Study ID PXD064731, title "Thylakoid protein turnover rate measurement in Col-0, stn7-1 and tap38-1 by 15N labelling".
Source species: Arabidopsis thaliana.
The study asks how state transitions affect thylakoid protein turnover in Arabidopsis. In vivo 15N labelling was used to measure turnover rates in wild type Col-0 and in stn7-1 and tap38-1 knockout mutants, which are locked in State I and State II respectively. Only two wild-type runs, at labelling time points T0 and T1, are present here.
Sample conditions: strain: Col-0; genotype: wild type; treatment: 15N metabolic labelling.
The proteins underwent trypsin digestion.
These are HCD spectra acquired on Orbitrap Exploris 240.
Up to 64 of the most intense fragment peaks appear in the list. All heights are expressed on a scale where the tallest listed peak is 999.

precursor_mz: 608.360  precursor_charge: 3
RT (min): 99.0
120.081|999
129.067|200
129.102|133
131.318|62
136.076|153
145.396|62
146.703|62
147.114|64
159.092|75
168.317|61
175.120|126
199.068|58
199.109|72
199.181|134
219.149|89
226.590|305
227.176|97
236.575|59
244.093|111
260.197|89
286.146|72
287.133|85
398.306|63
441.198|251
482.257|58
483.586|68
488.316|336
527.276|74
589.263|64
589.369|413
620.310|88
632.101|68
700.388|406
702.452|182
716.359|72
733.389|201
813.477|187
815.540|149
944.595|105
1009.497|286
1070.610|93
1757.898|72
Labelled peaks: 147.114 (y1 +K) | 260.197 (y2 +I) | 488.316 (y4 +LD) | 700.388 (y6 +PD) | 813.477 (y7 +L) | 1070.610 (y10 +ASV) | 129.067 (b2 +GA) | 244.093 (b3 +D) | 527.276 (b6 +AVL) | 129.102 (y1-H2O) | 441.198 (PDLD internal)
Top hit: GADAVLLIASVLPDLDIK (99%)
Theoretical neutral mass: 1822.0452 Da
Backbone bonds with an ion: 9 of 17
Order taken from the database: G1-A2, A4-L6, A9-V11, P13-D14, L15-D16